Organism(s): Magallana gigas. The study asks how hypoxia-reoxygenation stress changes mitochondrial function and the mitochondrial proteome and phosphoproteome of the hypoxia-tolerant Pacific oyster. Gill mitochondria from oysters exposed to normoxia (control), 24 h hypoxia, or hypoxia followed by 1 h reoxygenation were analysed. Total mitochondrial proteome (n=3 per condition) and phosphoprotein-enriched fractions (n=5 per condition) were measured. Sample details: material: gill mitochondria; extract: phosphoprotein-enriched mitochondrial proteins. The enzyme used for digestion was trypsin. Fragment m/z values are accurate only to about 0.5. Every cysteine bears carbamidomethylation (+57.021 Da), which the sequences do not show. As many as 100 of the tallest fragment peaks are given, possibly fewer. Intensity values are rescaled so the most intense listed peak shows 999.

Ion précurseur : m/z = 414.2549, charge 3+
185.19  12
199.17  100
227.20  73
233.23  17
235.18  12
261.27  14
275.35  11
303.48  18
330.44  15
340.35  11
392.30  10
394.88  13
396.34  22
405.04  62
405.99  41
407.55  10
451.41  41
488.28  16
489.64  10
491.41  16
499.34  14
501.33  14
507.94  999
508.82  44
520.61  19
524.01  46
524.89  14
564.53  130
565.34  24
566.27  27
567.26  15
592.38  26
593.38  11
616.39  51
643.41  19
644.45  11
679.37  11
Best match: IILLESAPEKK 0.99
Explained intensity: 67% | Bond coverage: 3 of 10 | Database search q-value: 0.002 | Observed mass: 1239.743 Da | Order taken from the database: L4-K11
Assignments: 199.17 [a2] | 227.20 [b2] | 451.41 [y8^2+] | 507.94 [y9^2+] | 564.53 [y10^2+]